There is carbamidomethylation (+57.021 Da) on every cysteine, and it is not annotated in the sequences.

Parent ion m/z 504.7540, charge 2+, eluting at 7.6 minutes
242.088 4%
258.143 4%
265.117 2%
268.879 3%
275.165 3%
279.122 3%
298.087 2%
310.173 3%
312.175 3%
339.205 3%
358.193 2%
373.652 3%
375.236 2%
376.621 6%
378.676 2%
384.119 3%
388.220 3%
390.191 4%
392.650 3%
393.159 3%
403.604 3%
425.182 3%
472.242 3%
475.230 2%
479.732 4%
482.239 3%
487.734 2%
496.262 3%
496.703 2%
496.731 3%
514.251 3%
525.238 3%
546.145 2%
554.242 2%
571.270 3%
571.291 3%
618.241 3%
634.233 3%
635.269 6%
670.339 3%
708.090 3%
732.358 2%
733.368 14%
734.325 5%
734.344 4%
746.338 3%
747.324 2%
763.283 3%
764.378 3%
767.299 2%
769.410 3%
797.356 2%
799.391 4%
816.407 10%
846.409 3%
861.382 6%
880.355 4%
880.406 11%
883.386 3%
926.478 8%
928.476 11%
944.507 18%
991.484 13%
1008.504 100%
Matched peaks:
y6: 733.368
y7: 880.406
b5: 635.269
b6: 734.344
y2-17: 258.143
y7-64: 816.407
b5-64: 571.270
b5-17: 618.241
b6-64: 670.339
precursor: 1008.504
Putative IDs:
- KM[+15.9949]ETEVQK: probable, 90%
Modifications: oxidation on M2
Elemental formula: C41H73N11O16S
Calculated mass: 1007.4957 Da
Mass error: -2.3 ppm
Cleavages seen: 4 of 7
Taxon: Caulobacter vibrioides

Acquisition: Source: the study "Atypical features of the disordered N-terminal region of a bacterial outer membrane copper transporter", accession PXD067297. Organism(s): Caulobacter vibrioides NA1000. The sample was digested using trypsin. Measured on timsTOF Pro.